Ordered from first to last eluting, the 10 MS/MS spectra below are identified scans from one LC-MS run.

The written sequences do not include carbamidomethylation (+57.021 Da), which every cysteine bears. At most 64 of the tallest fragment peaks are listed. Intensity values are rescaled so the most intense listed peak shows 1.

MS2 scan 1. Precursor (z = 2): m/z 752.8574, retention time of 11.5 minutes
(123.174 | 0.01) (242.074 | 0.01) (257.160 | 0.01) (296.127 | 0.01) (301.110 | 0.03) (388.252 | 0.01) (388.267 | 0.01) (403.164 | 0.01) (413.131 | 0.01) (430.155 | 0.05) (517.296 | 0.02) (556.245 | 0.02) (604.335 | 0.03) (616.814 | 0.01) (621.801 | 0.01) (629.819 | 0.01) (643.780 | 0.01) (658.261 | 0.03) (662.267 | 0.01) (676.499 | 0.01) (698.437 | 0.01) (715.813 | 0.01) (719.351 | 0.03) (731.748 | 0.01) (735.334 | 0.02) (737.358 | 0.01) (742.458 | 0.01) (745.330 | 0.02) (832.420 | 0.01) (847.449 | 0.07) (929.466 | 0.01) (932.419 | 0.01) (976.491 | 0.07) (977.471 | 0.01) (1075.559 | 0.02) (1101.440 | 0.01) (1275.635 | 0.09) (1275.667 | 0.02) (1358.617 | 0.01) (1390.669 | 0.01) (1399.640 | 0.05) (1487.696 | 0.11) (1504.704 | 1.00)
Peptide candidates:
1. NDAEVEKDSELQK - 99%
Modified residues: none | Matched intensity: 76% | Backbone bonds with an ion: 11 of 12
Fragment matches:
* 257.160 = y(2)-H2O
* 301.110 = b(3)
* 388.252 = y(3)
* 413.131 = b(4)-NH3
* 430.155 = b(4)
* 517.296 = y(4)
* 604.335 = y(5)
* 629.819 = y(11)-NH3^2+
* 658.261 = b(6)
* 719.351 = y(6)
* 847.449 = y(7)
* 976.491 = y(8)
* 1075.559 = y(9)
* 1275.635 = y(11)
* 1358.617 = b(12)
* 1390.669 = y(12)
* 1504.704 = precursor

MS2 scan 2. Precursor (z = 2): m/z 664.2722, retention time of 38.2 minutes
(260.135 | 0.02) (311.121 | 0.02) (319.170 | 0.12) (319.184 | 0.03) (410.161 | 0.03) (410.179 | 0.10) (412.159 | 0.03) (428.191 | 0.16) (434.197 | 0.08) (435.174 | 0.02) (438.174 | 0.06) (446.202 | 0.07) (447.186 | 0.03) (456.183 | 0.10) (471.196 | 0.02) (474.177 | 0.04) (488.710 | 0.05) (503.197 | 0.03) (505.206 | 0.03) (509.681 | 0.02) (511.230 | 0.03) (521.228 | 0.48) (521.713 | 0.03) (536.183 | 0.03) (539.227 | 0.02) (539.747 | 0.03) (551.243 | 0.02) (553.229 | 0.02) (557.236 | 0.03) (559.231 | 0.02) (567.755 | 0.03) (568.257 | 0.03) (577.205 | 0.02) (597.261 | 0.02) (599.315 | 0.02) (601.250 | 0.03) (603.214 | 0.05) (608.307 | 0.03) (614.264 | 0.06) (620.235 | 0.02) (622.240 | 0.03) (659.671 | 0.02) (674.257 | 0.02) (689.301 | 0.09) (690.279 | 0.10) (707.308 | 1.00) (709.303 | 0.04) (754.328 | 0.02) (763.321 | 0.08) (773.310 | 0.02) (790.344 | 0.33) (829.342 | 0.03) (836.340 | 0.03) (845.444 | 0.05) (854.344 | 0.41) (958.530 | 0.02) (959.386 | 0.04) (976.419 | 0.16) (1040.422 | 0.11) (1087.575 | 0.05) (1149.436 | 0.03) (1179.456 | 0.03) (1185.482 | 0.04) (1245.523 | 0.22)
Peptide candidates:
1. EGTWM[+15.9949]WSDGSR - 99%
Modified residues: oxidation on M5 | Matched intensity: 61% | Backbone bonds with an ion: 6 of 10
Fragment matches:
* 319.170 = y(3)
* 434.197 = y(4)
* 456.183 = b(4)-H2O
* 521.228 = y(5)
* 557.236 = b(5)-CH4SO
* 603.214 = b(5)-H2O
* 689.301 = y(6)-H2O
* 690.279 = y(6)-NH3
* 707.308 = y(6)
* 790.344 = y(7)-CH4SO
* 836.340 = y(7)-H2O
* 854.344 = y(7)
* 976.419 = y(8)-CH4SO
* 1040.422 = y(8)

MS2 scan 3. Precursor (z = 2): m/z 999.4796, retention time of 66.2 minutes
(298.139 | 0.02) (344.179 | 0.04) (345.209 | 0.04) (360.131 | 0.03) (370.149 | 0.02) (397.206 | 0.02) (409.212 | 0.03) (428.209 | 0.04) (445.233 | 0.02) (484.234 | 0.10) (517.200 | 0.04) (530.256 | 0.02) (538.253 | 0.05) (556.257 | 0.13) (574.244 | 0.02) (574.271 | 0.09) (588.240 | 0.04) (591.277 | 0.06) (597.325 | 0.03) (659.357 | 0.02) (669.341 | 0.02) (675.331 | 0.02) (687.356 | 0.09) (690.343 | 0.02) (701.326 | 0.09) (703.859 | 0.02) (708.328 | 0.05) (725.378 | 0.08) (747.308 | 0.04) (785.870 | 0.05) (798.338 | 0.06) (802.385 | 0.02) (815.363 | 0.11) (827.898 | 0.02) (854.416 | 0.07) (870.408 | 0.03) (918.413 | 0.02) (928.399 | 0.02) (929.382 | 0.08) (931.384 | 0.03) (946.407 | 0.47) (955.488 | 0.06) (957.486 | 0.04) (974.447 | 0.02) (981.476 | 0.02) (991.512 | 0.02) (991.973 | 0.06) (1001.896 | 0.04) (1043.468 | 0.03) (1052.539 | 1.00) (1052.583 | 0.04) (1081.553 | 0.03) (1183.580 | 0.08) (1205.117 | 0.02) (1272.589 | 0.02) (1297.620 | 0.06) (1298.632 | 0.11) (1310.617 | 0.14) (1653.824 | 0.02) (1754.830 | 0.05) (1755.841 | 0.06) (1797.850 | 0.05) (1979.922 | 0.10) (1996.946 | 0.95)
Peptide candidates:
1. AQVECLNMPPPAVMDPTK - 99%
Modified residues: only the fixed ones | Matched intensity: 45% | Backbone bonds with an ion: 9 of 17
Fragment matches:
* 345.209 = y(3)
* 428.209 = b(4)
* 574.244 = y(5)-NH3
* 588.240 = b(5)
* 591.277 = y(5)
* 690.343 = y(6)
* 701.326 = b(6)
* 785.870 = y(14)^2+
* 798.338 = b(7)-NH3
* 815.363 = b(7)
* 918.413 = a(8)
* 928.399 = b(8)-H2O
* 929.382 = b(8)-NH3
* 946.407 = b(8)
* 955.488 = y(9)
* 1043.468 = b(9)
* 1052.539 = y(10)
* 1183.580 = y(11)
* 1297.620 = y(12)
Probable second peptide in the scan: ELTTEIDNNIEQISSYK [z=2] - b(3) 344.179, y(3) 397.206, y(4) 484.234, b(5) 574.271, y(5) 597.325, b(6) 687.356, y(6) 725.378, y(7) 854.416, y(9) 1081.553, b(11) 1272.589, y(11) 1310.617, y(15) 1754.830

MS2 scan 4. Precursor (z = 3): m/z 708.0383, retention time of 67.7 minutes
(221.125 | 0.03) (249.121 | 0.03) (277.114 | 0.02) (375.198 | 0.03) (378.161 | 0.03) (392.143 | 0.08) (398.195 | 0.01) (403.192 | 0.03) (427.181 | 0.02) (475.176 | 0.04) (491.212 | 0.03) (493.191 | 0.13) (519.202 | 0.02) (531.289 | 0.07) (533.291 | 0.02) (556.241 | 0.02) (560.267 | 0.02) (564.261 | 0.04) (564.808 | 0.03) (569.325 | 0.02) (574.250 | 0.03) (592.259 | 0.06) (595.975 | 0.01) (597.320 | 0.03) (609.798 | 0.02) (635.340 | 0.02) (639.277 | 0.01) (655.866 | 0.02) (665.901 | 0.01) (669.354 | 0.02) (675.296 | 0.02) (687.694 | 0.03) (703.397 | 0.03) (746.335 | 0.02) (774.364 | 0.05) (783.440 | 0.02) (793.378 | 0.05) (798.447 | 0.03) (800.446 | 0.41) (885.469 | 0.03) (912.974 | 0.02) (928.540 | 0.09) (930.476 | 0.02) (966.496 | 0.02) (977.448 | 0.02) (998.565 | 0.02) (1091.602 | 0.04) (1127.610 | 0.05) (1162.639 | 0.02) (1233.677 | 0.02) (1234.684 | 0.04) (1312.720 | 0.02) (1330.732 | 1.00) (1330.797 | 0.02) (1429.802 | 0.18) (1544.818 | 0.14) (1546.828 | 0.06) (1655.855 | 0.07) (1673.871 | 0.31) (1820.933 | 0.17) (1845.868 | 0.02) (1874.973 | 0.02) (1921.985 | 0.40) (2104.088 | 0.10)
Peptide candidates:
1. TVTFEDVPAAYKPGISLEGK - 99%
Modified residues: none | Matched intensity: 76% | Backbone bonds with an ion: 13 of 19
Fragment matches:
* 249.121 = internal TF
* 378.161 = internal TFE
* 392.143 = internal FED
* 491.212 = internal FEDV
* 493.191 = internal TFED
* 531.289 = internal PAAYK
* 533.291 = y(5)
* 560.267 = b(5)-H2O
* 597.320 = internal PGISLE
* 675.296 = b(6)-H2O
* 703.397 = y(7)
* 774.364 = b(7)-H2O
* 800.446 = y(8)
* 928.540 = y(9)
* 1091.602 = y(10)
* 1162.639 = y(11)
* 1233.677 = y(12)
* 1312.720 = y(13)-H2O
* 1330.732 = y(13)
* 1429.802 = y(14)
* 1544.818 = y(15)
* 1655.855 = y(16)-H2O
* 1673.871 = y(16)
* 1820.933 = y(17)
* 1921.985 = y(18)

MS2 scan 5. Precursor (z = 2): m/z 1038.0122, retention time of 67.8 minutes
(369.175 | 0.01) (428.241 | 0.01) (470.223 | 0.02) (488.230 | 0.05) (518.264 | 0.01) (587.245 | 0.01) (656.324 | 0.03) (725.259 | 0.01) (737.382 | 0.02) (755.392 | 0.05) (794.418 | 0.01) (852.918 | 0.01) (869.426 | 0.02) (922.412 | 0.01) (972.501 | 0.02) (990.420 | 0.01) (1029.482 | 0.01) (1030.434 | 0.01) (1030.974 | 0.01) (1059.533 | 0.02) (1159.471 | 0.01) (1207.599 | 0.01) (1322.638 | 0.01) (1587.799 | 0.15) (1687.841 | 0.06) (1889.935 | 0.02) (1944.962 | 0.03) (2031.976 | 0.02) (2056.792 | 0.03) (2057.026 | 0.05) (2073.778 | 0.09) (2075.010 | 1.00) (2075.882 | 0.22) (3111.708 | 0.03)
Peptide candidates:
1. EGTVTPAVNFSPSGDAAVLDK - 90%
Modified residues: none | Matched intensity: 19% | Backbone bonds with an ion: 6 of 20
Fragment matches:
* 369.175 = b(4)-H2O
* 470.223 = b(5)-H2O
* 488.230 = b(5)
* 656.324 = b(7)
* 737.382 = b(8)-H2O
* 755.392 = b(8)
* 794.418 = y(16)^2+
* 869.426 = b(9)
* 972.501 = y(10)
* 1059.533 = y(11)
* 1587.799 = y(16)

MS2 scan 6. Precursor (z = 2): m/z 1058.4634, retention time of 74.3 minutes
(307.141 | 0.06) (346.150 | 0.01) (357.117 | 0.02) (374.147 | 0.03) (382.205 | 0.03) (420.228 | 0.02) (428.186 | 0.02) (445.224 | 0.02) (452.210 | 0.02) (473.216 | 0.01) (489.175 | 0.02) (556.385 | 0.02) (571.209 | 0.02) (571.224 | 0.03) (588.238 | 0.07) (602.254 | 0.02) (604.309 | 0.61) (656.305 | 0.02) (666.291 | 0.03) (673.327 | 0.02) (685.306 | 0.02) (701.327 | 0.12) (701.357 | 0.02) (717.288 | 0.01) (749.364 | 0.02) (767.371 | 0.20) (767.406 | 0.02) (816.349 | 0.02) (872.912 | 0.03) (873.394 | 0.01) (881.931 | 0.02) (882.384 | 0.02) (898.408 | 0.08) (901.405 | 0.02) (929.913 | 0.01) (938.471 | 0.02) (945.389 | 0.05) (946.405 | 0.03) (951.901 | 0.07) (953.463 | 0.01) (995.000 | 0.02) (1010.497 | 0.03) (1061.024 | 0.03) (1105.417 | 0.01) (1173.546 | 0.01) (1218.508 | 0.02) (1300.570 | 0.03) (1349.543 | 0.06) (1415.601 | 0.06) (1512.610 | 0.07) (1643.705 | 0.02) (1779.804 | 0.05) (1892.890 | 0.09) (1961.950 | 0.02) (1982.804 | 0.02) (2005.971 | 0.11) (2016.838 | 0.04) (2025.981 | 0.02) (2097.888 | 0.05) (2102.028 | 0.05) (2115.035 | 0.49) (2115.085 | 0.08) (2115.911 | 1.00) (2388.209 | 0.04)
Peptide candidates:
1. VNCVDIDECLMYPSLCK - 99%
Modified residues: only the fixed ones | Matched intensity: 64% | Backbone bonds with an ion: 14 of 16
Fragment matches:
* 307.141 = y(2)
* 346.150 = a(3)
* 357.117 = b(3)-NH3
* 374.147 = b(3)
* 420.228 = y(3)
* 473.216 = b(4)
* 489.175 = internal NCVD
* 571.209 = b(5)-NH3
* 588.238 = b(5)
* 604.309 = y(5)
* 673.327 = a(6)
* 701.327 = b(6)
* 749.364 = y(6)-H2O
* 767.371 = y(6)
* 816.349 = b(7)
* 898.408 = y(7)
* 945.389 = b(8)
* 951.901 = y(15)^2+
* 1105.417 = b(9)
* 1218.508 = b(10)
* 1300.570 = y(10)
* 1349.543 = b(11)
* 1415.601 = y(11)
* 1512.610 = b(12)
* 1643.705 = y(13)
* 2016.838 = y(16)
* 2115.911 = precursor

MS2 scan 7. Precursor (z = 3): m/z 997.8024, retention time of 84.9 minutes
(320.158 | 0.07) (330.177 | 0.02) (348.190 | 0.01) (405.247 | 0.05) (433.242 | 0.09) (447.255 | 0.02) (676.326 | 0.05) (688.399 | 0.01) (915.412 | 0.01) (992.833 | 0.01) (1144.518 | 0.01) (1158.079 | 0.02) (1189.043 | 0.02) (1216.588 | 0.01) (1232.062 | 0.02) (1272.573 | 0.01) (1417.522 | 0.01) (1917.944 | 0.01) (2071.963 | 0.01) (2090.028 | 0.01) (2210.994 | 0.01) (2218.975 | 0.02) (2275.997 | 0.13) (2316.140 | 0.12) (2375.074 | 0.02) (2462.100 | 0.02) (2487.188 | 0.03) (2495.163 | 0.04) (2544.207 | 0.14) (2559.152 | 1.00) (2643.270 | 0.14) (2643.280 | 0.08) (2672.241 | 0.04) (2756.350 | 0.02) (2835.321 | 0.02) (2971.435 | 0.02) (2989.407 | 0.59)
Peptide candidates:
1. VGYIPSVGM[+15.9949]AYYAEFALVETHCPTGSR - 90%
Modified residues: oxidation on M9 | Matched intensity: 52% | Backbone bonds with an ion: 9 of 26
Fragment matches:
* 320.158 = b(3)
* 405.247 = a(4)
* 433.242 = b(4)
* 915.412 = y(8)
* 2071.963 = y(18)
* 2218.975 = y(19)
* 2275.997 = y(20)
* 2375.074 = y(21)
* 2462.100 = y(22)
* 2495.163 = y(23)-CH4SO
* 2559.152 = y(23)
* 2672.241 = y(24)
* 2835.321 = y(25)
Probable second peptide in the scan: FSIVGGDPEGLFTIETGSNNHEGIISTAK [z=3] - b(3) 348.190, b(4) 447.255, b(7) 676.326, y(24) 2487.188, y(25) 2544.207, y(26) 2643.280, y(27) 2756.350

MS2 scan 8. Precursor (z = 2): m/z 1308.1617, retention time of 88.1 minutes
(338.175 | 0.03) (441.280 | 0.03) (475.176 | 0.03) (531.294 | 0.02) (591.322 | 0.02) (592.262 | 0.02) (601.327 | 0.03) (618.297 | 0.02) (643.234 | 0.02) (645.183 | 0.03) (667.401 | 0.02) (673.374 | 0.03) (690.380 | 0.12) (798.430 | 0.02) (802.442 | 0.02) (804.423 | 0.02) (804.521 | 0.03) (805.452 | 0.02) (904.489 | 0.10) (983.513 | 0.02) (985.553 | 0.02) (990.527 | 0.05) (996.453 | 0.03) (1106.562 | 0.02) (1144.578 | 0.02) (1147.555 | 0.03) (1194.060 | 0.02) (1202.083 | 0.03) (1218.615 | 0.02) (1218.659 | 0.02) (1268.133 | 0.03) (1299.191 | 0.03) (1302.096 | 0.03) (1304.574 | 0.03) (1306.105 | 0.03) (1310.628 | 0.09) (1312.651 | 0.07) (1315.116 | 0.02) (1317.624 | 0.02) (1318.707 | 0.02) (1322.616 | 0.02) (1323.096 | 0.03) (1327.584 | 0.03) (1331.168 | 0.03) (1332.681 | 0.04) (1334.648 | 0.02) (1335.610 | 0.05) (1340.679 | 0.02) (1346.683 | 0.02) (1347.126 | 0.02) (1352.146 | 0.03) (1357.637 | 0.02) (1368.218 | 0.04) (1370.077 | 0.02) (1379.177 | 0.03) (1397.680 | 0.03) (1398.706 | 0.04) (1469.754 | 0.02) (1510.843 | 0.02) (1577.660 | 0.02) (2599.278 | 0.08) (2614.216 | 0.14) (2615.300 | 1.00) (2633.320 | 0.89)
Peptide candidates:
1. VIFSTAAGGVSDIGPFNTDTTLIYR - 90%
Modified residues: none | Matched intensity: 9% | Backbone bonds with an ion: 6 of 24
Fragment matches:
* 601.327 = b(6)-H2O
* 690.380 = b(7)
* 804.423 = b(9)
* 990.527 = b(11)
* 1202.083 = y(23)^2+
* 1218.615 = b(13)
* 1299.191 = precursor-H2O^2+
* 1340.679 = y(11)
* 1397.680 = y(12)

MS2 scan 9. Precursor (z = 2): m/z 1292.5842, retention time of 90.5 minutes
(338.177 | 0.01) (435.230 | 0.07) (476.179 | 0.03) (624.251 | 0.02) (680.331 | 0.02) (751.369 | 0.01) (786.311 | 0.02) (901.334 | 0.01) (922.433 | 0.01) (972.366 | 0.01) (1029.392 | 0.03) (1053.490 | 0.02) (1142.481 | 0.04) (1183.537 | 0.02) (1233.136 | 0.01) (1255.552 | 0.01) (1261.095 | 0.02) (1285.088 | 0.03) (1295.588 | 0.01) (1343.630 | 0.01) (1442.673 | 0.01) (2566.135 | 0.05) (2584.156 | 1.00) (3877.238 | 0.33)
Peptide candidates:
1. DGM[+15.9949]GVFYDAGLLFESNTASGTPYR - 99%
Modified residues: oxidation on M3 | Matched intensity: 72% | Backbone bonds with an ion: 12 of 23
Fragment matches:
* 338.177 = y(2)
* 435.230 = y(3)
* 476.179 = b(5)
* 680.331 = y(6)
* 751.369 = y(7)
* 786.311 = b(7)
* 901.334 = b(8)
* 972.366 = b(9)
* 1029.392 = b(10)
* 1053.490 = y(10)
* 1142.481 = b(11)
* 1255.552 = b(12)
* 1442.673 = y(13)
* 2584.156 = precursor

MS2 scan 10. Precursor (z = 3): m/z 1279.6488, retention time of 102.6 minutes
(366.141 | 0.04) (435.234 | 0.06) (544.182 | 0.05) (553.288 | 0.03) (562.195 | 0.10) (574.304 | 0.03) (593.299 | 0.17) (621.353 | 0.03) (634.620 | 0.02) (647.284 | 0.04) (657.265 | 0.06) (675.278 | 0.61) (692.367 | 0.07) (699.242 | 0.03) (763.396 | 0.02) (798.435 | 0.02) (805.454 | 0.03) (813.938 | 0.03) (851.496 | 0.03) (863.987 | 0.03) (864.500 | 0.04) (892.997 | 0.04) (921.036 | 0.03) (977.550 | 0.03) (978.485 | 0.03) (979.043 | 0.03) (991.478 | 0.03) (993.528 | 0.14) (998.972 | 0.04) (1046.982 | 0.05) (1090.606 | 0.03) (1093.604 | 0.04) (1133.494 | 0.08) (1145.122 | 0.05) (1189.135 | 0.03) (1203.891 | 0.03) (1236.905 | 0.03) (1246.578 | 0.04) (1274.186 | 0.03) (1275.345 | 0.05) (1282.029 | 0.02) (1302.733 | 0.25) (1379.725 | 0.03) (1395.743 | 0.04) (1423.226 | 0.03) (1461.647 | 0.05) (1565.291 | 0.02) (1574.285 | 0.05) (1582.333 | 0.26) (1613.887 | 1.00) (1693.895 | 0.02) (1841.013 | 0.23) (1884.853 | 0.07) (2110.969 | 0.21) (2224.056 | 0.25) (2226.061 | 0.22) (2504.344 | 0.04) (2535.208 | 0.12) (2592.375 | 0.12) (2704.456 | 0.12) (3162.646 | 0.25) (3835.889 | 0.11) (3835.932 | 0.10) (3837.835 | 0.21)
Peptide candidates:
1. SEDTEIPFDVLSQSSTFIGGLPDVPLVSTLVSAPYR - 90%
Modified residues: none | Matched intensity: 67% | Backbone bonds with an ion: 17 of 35
Fragment matches:
* 435.234 = y(3)
* 544.182 = b(5)-H2O
* 562.195 = b(5)
* 593.299 = y(5)
* 647.284 = a(6)
* 657.265 = b(6)-H2O
* 675.278 = b(6)
* 692.367 = y(6)
* 798.435 = y(15)-H2O^2+
* 805.454 = y(7)
* 863.987 = y(16)^2+
* 977.550 = y(19)^2+
* 993.528 = y(9)
* 1133.494 = b(10)
* 1145.122 = y(22)^2+
* 1246.578 = b(11)
* 1302.733 = y(12)
* 1461.647 = b(13)
* 1613.887 = y(15)
* 1693.895 = y(32)-H2O^2+
* 1841.013 = y(18)
* 2110.969 = b(20)
* 2224.056 = b(21)
* 2504.344 = y(24)
* 2535.208 = b(24)
* 2704.456 = y(26)
* 3162.646 = y(30)

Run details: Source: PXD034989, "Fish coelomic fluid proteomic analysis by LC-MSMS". Proteolysis was carried out with trypsin. The experiment used timsTOF Pro as its mass spectrometer.